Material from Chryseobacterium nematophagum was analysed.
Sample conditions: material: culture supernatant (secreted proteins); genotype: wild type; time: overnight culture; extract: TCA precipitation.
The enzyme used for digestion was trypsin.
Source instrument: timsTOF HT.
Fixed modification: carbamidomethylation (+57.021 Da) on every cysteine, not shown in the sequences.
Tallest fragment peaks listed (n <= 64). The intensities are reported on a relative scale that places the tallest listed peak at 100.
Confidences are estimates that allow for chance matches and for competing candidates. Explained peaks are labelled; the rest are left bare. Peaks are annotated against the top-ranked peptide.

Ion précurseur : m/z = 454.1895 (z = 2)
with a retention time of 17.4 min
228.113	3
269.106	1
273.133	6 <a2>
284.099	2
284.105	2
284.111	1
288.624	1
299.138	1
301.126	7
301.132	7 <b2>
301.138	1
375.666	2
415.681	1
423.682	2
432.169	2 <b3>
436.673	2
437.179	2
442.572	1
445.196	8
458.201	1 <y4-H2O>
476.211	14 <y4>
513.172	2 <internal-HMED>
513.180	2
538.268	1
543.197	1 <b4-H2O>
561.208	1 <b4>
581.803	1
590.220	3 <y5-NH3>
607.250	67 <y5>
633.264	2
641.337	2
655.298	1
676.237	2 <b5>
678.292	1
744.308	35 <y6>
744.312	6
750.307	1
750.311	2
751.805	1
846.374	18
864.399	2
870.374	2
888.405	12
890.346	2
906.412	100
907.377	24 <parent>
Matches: {"YHMEDGR": "near certain, 99%"}
Share of listed intensity explained: 46%; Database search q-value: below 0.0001; Precursor neutral mass: 906.364 Da; Stretches of unproven order: G6-R7